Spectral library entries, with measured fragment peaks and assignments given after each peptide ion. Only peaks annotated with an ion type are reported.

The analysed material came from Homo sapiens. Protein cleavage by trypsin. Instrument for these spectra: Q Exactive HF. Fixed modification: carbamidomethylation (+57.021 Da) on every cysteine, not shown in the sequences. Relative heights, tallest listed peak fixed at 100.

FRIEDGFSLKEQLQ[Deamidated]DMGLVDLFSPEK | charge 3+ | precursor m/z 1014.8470
227.103 = 11 <int. PE>
287.148 = 10 <b2-NH3>
304.175 = 10 <b2>
355.198 = 9 <y3-H2O>
373.207 = 76 <y3>
460.238 = 52 <y4>
546.300 = 14 <b4>
607.308 = 26 <y5>
652.832 = 13 <b11-H2O^2>
661.329 = 65 <b5>
717.359 = 10 <b12-NH3^2>
718.353 = 11 <b6>
720.389 = 30 <y6>
725.868 = 31 <b12^2>
782.410 = 18 <b13^2>
835.418 = 36 <y7>
837.418 = 16 <a7>
846.932 = 12 <b14^2>
847.431 = 15 <b14^2 13C>
865.415 = 38 <b7>
904.449 = 41 <b15^2>
934.478 = 48 <y8>
952.447 = 34 <b8>
969.970 = 11 <b16^2>
970.463 = 14 <b16^2 13C>
989.495 = 17 <y17^2>
998.487 = 14 <b17^2>
1008.837 = 14 <precursor-H2O^3>
1037.539 = 29 <a9>
1046.510 = 10 <b18-NH3^2>
1047.562 = 26 <y9>
1055.012 = 12 <b18^2>
1065.533 = 100 <b9>
1104.588 = 82 <y10>
1162.073 = 21 <b20^2>
1191.595 = 11 <y21^2>
1193.628 = 26 <b10>
1235.630 = 48 <y11>
1292.147 = 10 <b22^2>
1322.661 = 21 <b11>
1335.639 = 13 <b23^2>
1350.655 = 59 <y12>
1461.695 = 16 <y13-H2O>
1479.703 = 58 <y13>
1592.785 = 42 <y14>
1703.813 = 10 <y15-NH3>
1720.838 = 14 <y15>
Conf.: 0.99